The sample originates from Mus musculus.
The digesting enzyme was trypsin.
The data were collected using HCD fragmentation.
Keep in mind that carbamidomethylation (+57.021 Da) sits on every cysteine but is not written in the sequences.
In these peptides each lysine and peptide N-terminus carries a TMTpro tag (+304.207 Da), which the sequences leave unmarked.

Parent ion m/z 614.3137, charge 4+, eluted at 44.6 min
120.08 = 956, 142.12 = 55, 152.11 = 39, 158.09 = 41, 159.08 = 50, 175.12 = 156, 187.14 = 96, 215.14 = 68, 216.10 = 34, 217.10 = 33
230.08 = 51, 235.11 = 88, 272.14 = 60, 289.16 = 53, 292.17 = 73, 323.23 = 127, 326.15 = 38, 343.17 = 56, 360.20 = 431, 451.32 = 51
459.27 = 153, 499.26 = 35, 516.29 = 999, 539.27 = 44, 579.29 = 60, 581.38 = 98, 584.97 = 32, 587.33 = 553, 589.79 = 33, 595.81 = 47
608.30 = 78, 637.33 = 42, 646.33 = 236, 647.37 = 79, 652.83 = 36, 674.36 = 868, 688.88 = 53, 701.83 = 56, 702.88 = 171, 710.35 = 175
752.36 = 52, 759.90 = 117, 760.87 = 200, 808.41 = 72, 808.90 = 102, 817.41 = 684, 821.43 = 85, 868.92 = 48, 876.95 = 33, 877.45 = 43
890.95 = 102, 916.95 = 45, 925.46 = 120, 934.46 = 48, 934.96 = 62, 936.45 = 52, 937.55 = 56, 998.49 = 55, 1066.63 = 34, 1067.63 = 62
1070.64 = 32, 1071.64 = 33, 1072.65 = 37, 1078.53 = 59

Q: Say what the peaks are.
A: {"y1": 175.12, "y2": 289.16, "y3": 360.20, "y4": 459.27, "y5": 516.29, "y6": 587.33, "y7": 674.36, "y8": 821.43, "y9": 936.45, "b9(2+)": 646.33, "b10(2+)": 702.88, "b11(2+)": 759.90, "b12(2+)": 817.41, "b13(2+)": 890.95, "b14(2+)": 934.46, "b16(2+)": 998.49, "y1-NH3": 158.09, "y2-NH3": 272.14, "y3-NH3": 343.17, "y5-NH3": 499.26, "b9-H2O(2+)": 637.33, "b12-H2O(2+)": 808.41, "b12-NH3(2+)": 808.90, "b14-H2O(2+)": 925.46, "int(TG)": 159.08, "int(SAG)": 216.10, "int(FS-H2O)": 217.10, "int(ND)": 230.08, "int(FS)": 235.11, "F immonium": 120.08, "b14(2+) M+1": 934.96}

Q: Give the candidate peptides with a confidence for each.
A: LTGFHETSNINDFSAGVANR
Probability: 99%

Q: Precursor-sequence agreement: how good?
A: Error in ppm: -0.1 (calculated m/z 614.3138).